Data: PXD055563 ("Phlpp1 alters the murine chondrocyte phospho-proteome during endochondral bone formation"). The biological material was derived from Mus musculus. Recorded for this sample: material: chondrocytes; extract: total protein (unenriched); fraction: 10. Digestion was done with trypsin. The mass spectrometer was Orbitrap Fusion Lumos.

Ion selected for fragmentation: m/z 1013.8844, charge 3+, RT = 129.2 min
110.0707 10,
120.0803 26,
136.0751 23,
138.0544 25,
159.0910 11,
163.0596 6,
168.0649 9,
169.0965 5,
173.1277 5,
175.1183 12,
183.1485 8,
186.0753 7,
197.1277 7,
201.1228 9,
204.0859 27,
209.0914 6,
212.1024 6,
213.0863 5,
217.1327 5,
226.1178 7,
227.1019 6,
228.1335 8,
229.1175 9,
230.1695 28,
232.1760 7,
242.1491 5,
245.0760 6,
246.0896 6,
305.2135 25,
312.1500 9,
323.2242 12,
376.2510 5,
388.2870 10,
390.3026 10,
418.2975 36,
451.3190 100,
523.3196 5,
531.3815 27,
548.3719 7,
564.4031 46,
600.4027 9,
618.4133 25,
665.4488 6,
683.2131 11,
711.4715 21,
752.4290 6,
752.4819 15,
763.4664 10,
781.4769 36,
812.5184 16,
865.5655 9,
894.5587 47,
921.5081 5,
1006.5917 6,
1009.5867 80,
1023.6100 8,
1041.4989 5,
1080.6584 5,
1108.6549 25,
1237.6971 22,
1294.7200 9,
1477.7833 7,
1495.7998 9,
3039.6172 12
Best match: [TMTpro]-LLSYLDVEGNSINMVQM[Oxidation]TFLK[TMTpro], about even, 50% / [TMTpro]-LLSYLDVEGNSINM[Oxidation]VQMTFLK[TMTpro], about even, 50%
Source protein: Collagen alpha-1(XI) chain (Col11a1, Q61245) | Protein positions: 1678-1698
Identified fragments for the first candidate: 120.0803 is F immonium, 136.0751 is Y immonium, 173.1277 is int. LS-CO, 201.1228 is int. LS, 228.1335 is int. IN, 229.1175 is int. LD, 246.0896 is int. NM, 305.2135 is intact tag, 390.3026 is a1, 418.2975 is b1, 451.3190 is y1, 531.3815 is b2, 564.4031 is y2, 600.4027 is b3-H2O, 618.4133 is b3, 711.4715 is y3, 763.4664 is b4-H2O, 781.4769 is b4, 812.5184 is y4, 894.5587 is b5, 1009.5867 is b6, 1023.6100 is y6-CH4SO, 1080.6584 is a7, 1108.6549 is b7, 1237.6971 is b8, 1294.7200 is b9, 1477.7833 is b11-H2O, 1495.7998 is b11, 3039.6172 is prec